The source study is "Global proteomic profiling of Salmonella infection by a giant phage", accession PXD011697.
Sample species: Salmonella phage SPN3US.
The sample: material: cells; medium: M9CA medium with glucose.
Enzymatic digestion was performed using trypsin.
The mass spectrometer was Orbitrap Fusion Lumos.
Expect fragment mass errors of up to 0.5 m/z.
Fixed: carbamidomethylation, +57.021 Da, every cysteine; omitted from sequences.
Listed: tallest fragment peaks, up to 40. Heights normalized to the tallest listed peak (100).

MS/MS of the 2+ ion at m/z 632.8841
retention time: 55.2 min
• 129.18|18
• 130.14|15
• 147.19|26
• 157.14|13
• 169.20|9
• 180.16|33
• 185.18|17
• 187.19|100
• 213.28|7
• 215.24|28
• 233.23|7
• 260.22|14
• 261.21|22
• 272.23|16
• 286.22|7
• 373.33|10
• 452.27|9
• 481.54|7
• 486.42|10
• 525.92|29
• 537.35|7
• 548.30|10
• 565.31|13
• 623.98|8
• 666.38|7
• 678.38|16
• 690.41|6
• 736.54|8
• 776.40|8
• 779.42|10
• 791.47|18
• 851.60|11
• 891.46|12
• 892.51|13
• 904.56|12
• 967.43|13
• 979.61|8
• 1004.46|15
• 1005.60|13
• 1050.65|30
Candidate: TIAQDHIILLK - 0.99
Modifications: none
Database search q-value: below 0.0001
Residues whose order the peaks leave open: T1-I2
Identified fragments: {"y(1)-H2O": 129.18, "y(1)": 147.19, "a(2)": 187.19, "b(2)": 215.24, "y(2)": 260.22, "b(3)": 286.22, "y(3)": 373.33, "y(8)-H2O 2+": 481.54, "y(4)": 486.42, "y(9) 2+": 525.92, "precursor-H2O 2+": 623.98, "b(6)": 666.38, "y(6)": 736.54, "b(7)": 779.42, "y(7)": 851.60, "b(8)": 892.51, "y(8)": 979.61, "b(9)": 1005.60, "y(9)": 1050.65}